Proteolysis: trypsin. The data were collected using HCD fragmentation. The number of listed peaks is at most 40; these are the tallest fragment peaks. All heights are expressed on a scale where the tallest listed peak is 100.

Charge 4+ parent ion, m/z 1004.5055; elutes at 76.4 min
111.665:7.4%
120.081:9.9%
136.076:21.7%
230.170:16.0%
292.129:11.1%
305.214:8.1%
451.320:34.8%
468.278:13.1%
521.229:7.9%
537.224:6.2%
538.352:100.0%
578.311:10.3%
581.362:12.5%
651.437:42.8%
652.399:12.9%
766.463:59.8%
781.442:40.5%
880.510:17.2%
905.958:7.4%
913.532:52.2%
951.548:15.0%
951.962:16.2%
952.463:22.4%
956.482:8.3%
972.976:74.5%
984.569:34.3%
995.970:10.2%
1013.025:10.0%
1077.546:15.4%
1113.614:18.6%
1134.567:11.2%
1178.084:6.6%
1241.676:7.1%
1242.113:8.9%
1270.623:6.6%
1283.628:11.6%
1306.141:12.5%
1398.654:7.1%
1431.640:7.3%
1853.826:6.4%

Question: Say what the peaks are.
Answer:
- y1 +K[TMTpro], 451.320
- y2 +S, 538.352
- y3 +I, 651.437
- y4 +D, 766.463
- y5 +F, 913.532
- y6 +A, 984.569
- y7 +E, 1113.614
- y8 +Q, 1241.676
- b13(2+), 905.958
- b14(2+) +T, 956.482
- b15(2+) +I, 1013.025
- b16(2+) +E, 1077.546
- b17(2+) +N, 1134.567
- b18(2+) +S, 1178.084
- b19(2+) +Q, 1242.113
- b20(2+) +G, 1270.623
- b21(2+) +A, 1306.141
- YQ internal, 292.129
- F immonium, 120.081
- Y immonium, 136.076
- intact tag, 305.214

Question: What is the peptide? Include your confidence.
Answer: YLAEVAC[Carbamidomethyl]GDDRK[TMTpro]QTIENSQGAYQEAFDISK[TMTpro] - 0.99

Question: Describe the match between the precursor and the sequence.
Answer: Since the calculated m/z is 1004.5054, the error works out to +0.1 ppm.

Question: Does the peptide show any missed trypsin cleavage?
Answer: Yes, 2: after R11 and K12.

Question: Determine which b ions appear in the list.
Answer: b13, b14, b15, b16, b17, b18, b19, b20 and b21.